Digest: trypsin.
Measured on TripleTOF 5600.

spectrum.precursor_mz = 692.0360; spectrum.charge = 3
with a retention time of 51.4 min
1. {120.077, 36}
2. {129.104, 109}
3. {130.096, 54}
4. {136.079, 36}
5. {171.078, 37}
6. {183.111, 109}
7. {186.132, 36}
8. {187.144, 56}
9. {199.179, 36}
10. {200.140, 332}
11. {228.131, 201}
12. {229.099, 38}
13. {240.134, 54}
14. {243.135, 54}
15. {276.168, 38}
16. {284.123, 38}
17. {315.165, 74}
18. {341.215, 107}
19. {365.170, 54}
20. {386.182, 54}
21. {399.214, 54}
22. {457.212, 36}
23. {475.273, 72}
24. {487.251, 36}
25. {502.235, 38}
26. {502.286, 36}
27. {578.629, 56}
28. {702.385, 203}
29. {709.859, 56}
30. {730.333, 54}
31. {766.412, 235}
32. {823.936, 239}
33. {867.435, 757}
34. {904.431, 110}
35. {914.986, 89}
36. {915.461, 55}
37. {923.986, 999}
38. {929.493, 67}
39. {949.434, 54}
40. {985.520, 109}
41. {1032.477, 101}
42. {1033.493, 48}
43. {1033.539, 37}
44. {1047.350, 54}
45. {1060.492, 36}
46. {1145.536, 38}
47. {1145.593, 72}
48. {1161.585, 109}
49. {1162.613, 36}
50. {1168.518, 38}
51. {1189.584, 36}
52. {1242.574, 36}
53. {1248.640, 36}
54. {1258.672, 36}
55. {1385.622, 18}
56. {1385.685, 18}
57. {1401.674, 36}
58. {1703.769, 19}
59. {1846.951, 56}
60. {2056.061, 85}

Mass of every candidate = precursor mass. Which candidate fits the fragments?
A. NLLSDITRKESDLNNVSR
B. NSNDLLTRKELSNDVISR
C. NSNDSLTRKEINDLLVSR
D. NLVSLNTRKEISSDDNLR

A, which is NLLSDITRKESDLNNVSR. Matched b and y ions by option: 12 for A, 0 for B, 1 for C and 3 for D.

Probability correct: 99%
Fragment assignments: a2 = 200.140, b2 = 228.131, b3 = 341.215, y15+++ = 578.629, y6 = 702.385, y12++ = 709.859, y13++ = 766.412, y14++ = 823.936, y15++ = 867.435, y8 = 904.431, y16-H2O++ = 914.986, y16-NH3++ = 915.461, y16++ = 923.986, y9 = 1033.493, y10 = 1161.585, y12-NH3 = 1401.674, y16 = 1846.951